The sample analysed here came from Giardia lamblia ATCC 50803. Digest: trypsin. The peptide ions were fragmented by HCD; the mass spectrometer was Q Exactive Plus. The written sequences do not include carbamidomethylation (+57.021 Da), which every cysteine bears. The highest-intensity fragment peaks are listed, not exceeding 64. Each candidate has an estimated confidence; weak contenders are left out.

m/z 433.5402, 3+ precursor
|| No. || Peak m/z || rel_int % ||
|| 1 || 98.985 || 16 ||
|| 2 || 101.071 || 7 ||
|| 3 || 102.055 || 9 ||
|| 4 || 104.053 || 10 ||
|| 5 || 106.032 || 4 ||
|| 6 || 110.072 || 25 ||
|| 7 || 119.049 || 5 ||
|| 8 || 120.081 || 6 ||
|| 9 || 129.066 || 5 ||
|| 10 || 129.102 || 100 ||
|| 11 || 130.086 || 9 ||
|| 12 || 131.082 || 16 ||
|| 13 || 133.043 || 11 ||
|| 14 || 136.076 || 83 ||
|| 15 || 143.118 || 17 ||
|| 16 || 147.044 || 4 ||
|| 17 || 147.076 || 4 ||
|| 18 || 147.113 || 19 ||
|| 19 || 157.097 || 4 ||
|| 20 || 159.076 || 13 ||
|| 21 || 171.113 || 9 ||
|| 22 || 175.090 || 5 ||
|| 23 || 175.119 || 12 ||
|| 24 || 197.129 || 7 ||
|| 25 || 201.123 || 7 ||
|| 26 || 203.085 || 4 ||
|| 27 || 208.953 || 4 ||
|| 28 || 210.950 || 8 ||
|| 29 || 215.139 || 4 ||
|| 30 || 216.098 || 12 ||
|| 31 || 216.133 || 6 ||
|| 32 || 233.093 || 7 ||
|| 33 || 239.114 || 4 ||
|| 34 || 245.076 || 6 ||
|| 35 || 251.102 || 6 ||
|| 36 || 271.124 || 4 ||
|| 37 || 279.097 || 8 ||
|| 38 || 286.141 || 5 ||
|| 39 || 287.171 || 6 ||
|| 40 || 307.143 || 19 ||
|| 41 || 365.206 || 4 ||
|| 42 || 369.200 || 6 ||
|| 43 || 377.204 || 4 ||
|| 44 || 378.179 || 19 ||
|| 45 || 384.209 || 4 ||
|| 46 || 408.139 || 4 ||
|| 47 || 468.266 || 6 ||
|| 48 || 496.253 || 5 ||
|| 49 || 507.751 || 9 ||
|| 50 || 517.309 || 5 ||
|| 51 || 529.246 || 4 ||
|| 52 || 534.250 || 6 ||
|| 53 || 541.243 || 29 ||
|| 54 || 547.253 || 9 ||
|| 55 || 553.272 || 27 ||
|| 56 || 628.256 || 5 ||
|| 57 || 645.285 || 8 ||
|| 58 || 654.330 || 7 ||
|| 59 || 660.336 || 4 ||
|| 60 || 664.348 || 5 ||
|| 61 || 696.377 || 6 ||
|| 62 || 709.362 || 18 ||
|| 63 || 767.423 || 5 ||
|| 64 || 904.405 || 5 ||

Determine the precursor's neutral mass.
1297.599 Da [(m/z − 1.00728) × 3].

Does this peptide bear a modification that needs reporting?
No.

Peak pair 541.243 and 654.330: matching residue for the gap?
Here the gap is 113.087, a match for leucine or isoleucine (L/I) with its residue mass of 113.084.

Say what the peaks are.
y1	147.113
y2	307.143
y3	378.179
y4	541.243
y4 2+	271.124
y5	654.330
b2	216.133
b6	645.285
y1-H2O	129.102
y1-NH3	130.086
b6-NH3	628.256
b8-NH3	904.405
immonium Q	101.071
immonium E	102.055
immonium C(cam)	133.043
immonium Y	136.076

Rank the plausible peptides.
SKEDGQIYACK (high)

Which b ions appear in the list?
b2 and b6.